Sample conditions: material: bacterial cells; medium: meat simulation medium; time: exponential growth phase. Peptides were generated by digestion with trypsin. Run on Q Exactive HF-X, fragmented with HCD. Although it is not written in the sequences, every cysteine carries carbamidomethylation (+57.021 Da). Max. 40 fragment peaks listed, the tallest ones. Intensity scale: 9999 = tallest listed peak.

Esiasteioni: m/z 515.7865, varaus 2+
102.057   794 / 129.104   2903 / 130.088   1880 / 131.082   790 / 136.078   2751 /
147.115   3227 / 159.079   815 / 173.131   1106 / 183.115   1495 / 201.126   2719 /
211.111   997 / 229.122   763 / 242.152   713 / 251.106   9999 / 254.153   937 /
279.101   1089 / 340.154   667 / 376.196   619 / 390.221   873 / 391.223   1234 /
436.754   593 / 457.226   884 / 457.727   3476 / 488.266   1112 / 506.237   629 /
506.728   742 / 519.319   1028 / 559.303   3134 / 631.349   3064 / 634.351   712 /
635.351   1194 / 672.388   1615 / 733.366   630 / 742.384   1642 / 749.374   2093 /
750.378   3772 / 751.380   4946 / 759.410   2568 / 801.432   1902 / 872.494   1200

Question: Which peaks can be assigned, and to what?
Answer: {"y_1 +K": 147.115, "y_5": 631.349, "y_6 +Q": 759.410, "y_7 +L": 872.494, "y_7^2": 436.754, "b_2 +AS": 159.079, "y_1-18": 129.104, "y_1-17": 130.088, "y_6-17": 742.384, "b_3-18": 254.153, "a_2": 131.082, "imm E": 102.057}

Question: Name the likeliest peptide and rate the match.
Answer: ASLQNEQIK
Confidence: secure
Alternative assignments: -